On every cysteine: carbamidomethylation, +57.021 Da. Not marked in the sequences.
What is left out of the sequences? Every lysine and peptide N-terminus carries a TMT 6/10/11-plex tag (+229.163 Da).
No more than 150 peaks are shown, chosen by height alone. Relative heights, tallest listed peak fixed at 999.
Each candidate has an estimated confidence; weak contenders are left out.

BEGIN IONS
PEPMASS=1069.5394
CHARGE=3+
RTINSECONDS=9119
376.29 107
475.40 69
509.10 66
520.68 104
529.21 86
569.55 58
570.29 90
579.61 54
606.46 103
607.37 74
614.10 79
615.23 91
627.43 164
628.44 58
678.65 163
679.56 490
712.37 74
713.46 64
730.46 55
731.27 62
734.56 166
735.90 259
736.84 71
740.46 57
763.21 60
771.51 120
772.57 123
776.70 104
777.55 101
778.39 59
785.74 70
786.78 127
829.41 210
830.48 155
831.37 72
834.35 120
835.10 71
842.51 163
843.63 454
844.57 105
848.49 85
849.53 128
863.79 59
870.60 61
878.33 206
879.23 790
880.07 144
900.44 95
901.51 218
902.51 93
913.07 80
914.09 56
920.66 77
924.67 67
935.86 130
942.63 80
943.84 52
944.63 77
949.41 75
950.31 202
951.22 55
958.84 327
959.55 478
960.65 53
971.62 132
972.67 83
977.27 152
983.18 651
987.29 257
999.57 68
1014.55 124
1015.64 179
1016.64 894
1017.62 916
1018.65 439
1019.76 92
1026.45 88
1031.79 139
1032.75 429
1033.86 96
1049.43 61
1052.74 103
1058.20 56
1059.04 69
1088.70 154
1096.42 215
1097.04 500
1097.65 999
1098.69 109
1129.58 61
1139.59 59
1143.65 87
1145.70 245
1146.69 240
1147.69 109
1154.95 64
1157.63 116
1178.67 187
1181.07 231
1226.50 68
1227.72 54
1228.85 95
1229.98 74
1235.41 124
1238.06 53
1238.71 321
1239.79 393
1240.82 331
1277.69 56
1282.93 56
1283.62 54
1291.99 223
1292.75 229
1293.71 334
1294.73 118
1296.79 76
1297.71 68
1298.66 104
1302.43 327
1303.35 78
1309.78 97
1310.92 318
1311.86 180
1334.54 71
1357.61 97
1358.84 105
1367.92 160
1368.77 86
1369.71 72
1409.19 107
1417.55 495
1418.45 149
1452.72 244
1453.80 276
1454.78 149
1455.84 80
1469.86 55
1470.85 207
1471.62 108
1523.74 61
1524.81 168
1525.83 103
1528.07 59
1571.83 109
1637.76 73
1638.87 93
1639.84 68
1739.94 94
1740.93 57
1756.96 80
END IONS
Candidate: no peptide assigned

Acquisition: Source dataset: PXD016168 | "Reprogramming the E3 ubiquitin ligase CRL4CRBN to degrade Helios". Sampled organism(s): Homo sapiens. Cleavage enzyme: trypsin. Setup: Orbitrap Fusion Lumos, CID. Fragment masses are of low resolution, good to about 0.5 m/z.